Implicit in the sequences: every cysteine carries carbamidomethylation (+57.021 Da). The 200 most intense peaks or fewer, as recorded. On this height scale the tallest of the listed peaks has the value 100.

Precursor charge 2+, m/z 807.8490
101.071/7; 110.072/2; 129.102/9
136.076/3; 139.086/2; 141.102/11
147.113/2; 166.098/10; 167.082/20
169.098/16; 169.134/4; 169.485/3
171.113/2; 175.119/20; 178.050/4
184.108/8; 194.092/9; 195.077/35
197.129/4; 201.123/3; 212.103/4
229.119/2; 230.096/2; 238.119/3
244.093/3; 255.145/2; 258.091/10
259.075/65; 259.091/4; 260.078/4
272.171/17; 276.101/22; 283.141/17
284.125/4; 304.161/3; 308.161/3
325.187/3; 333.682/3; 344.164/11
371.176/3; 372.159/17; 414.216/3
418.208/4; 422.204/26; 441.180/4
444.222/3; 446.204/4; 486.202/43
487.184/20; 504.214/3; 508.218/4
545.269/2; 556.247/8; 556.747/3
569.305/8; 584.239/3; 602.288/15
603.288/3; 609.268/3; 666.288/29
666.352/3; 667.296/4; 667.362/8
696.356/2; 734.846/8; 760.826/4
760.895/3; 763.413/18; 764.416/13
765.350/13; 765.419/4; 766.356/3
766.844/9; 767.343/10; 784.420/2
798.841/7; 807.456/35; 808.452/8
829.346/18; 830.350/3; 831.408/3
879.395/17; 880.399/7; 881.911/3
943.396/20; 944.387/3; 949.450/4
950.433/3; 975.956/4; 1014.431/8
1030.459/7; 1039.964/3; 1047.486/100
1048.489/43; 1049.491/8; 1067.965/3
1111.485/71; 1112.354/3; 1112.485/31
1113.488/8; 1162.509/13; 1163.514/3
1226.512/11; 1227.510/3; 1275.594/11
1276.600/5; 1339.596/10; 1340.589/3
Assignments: 175.119 y1, 304.161 y2, 508.218 y4, 609.268 y5, 666.288 y6, 829.346 y7, 943.396 y8, 1014.431 y9, 1111.485 y10, 556.247 y10 2+, 1226.512 y11, 1339.596 y12, 276.101 b2, 504.214 b4, 444.222 y4-CH4SO, 545.269 y5-CH4SO, 602.288 y6-CH4SO, 765.350 y7-CH4SO, 879.395 y8-CH4SO, 950.433 y9-CH4SO, 1047.486 y10-CH4SO, 1162.509 y11-CH4SO, 1275.594 y12-CH4SO, 212.103 b2-CH4SO, 258.091 b2-H2O, 259.075 b2-NH3, 325.187 b3-CH4SO, 371.176 b3-H2O, 372.159 b3-NH3, 486.202 b4-H2O, 487.184 b4-NH3, 584.239 b5-NH3, 101.071 a1, 798.841 precursor-H2O 2+, 141.102 int. PA-CO, 169.098 int. PA, 201.123 int. LD-CO, 229.119 int. LD, 283.141 int. PAN, 284.125 int. DPA, 446.204 int. PANY, 136.076 Y immonium, 260.078 b2-NH3 isotope, 556.747 y10 2+ isotope, 603.288 y6-CH4SO isotope, 667.296 y6 isotope, 766.356 y7-CH4SO isotope, 830.350 y7 isotope, 880.399 y8-CH4SO isotope, 1048.489 y10-CH4SO isotope, 1049.491 y10-CH4SO 2nd isotope, 1112.485 y10 isotope, 1113.488 y10 2nd isotope, 1163.514 y11-CH4SO isotope, 1227.510 y11 isotope, 1276.600 y12-CH4SO isotope, 1340.589 y12 isotope
Putative peptide: QM(+15.99)LDPANYGTGM(+15.99)ER
Confidence: secure
Other candidates: n/a
Chemical formula: C65H103N19O25S2 | Mass error: +1.3 ppm | Backbone bonds with an ion: 11 of 13 | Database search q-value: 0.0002 | Protein: Proliferation marker protein Ki-67 (MKI67, P46013) | Residues: 2048-2061 | Stretches of unproven order: Q1-M2, G11-M12

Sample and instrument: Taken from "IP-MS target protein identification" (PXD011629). Conditions of this sample: material: SDS-PAGE gel band of immunoprecipitate; treatment: immunoprecipitation with monoclonal antibody; extract: antibody pull-down, in-gel digest. Proteolytic enzyme: trypsin. Precursors were fragmented using HCD.